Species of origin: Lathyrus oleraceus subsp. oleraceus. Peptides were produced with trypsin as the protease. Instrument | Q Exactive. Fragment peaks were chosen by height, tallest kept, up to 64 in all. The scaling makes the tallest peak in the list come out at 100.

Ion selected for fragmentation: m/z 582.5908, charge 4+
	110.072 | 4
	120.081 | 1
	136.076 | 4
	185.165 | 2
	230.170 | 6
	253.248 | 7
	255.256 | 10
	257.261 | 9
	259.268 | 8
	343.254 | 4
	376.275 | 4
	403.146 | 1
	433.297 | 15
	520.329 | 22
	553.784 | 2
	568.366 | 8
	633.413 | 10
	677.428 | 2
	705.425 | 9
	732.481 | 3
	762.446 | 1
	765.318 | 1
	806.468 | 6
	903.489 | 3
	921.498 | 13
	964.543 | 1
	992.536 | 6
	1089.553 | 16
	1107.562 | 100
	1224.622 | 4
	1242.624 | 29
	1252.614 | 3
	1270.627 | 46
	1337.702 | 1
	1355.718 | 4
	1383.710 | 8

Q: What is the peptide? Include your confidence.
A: {"[TMT6plex]-LPQHTDADYILVVLSGK[TMT6plex]": "near certain"}

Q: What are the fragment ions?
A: {"376.28": "y1", "433.30": "y2", "520.33": "y3", "633.41": "y4", "732.48": "y5", "343.25": "b1", "568.37": "b3", "705.43": "b4", "806.47": "b5", "921.50": "b6", "992.54": "b7", "1107.56": "b8", "1270.63": "b9", "1383.71": "b10", "903.49": "b6-H2O", "1089.55": "b8-H2O", "1252.61": "b9-H2O", "677.43": "a4", "964.54": "a7", "1242.62": "a9", "1355.72": "a10", "403.15": "int(TDAD)", "110.07": "imm(H)", "136.08": "imm(Y)", "230.17": "whole tag"}

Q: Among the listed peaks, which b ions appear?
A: b1, b3, b4, b5, b6, b7, b8, b9 and b10.

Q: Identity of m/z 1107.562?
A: m/z 1107.562: b8, the first 8 residues (LPQHTDAD), charge 1+.

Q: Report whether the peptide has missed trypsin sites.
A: The peptide contains none.